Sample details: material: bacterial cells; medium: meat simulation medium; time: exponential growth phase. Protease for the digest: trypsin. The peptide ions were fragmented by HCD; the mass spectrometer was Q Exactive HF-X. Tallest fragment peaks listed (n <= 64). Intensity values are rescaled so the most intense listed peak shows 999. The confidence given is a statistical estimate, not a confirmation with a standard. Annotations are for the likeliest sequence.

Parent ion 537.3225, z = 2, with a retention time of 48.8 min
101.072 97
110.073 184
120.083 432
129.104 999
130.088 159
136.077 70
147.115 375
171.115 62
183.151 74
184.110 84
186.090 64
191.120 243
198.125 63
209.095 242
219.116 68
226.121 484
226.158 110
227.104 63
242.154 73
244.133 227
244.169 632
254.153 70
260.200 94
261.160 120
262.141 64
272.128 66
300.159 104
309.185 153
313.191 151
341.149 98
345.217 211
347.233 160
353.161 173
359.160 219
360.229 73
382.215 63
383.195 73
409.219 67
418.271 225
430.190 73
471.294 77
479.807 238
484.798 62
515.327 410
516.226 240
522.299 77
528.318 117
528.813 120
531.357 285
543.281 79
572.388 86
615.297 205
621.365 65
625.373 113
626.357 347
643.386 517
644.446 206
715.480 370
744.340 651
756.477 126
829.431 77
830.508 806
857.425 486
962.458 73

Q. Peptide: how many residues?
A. 10 residues long.

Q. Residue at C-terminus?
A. Lysine, K.

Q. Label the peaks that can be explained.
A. 129.10 [y1-H2O] | 130.09 [y1-NH3] | 147.12 [y1] | 226.12 [b2-H2O] | 227.10 [b2-NH3] | 244.13 [b2] | 260.20 [y2] | 300.16 [int DAI] | 341.15 [b3-H2O] | 347.23 [y3] | 359.16 [b3] | 418.27 [y4] | 471.29 [y9-NH3++] | 479.81 [y9++] | 528.32 [precursor-H2O++] | 531.36 [y5] | 543.28 [b5] | 644.45 [y6] | 715.48 [y7] | 830.51 [y8]

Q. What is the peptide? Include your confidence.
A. DKDAIIASLK (99%)

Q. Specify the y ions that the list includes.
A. y1, y2, y3, y4, y5, y6, y7, y8 and y9.